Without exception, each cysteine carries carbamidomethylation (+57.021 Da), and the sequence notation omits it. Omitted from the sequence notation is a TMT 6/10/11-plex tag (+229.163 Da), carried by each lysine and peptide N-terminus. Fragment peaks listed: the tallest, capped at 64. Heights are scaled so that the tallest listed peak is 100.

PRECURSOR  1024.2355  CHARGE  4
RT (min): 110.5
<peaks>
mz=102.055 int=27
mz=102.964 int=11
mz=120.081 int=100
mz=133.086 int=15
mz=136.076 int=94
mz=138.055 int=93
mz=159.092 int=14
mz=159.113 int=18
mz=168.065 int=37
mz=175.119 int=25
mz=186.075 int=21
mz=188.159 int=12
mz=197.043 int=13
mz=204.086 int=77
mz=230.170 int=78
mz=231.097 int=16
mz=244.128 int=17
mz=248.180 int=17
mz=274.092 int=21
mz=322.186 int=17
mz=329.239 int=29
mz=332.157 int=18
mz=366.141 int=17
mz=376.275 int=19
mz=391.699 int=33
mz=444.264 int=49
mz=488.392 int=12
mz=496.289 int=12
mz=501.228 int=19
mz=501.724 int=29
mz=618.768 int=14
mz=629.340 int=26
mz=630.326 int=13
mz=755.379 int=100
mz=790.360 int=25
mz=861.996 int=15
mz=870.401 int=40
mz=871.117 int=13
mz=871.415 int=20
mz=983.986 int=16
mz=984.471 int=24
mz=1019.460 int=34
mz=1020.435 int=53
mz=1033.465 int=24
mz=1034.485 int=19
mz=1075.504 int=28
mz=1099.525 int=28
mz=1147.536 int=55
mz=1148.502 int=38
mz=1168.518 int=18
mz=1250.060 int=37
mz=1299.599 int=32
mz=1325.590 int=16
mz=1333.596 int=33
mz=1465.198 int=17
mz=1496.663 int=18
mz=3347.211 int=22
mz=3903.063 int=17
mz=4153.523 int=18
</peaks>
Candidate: VN(deam)GECTEFSAVADKTEEDGVYSVNYDGYNVFR
Reliability: 99%
Modifications: deamidation on N2
Calculated monoisotopic mass: 4092.8941 Da
Share of listed intensity explained: 54%
Bond coverage: 17 of 31
From protein: Lipocalin/cytosolic fatty-acid binding domain-containing protein (A0A3Q2I444)
Location: 86-117
Species: Equus caballus
Order not shown by the fragments: G3-E4, T6-E7, F8-A10, V11-K14, T15-E16, E17-G19, S22-V23, G27-V30
Interpreted peaks:
- 175.119: y1
- 322.186: y2
- 755.379: y6
- 870.401: y7
- 1033.465: y8
- 1147.536: y9
- 1333.596: y11
- 1496.663: y12
- 329.239: b1
- 444.264: b2
- 630.326: b4
- 790.360: b5
- 1020.435: b7
- 1325.590: b10
- 984.471: b14²⁺
- 1099.525: b16²⁺
- 1250.060: b19²⁺
- 1299.599: b20²⁺
- 1465.198: b23-H2O²⁺
- 231.097: internal TE
- 102.055: imm. E
- 120.081: imm. F
- 136.076: imm. Y
- 230.170: cleaved tag

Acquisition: This one is from Equus caballus. Sample conditions: material: saliva; mixed conditions: acute abdominal disease and healthy horses with pooled internal standard. The proteins were cleaved with trypsin. Spectra from Q Exactive Plus.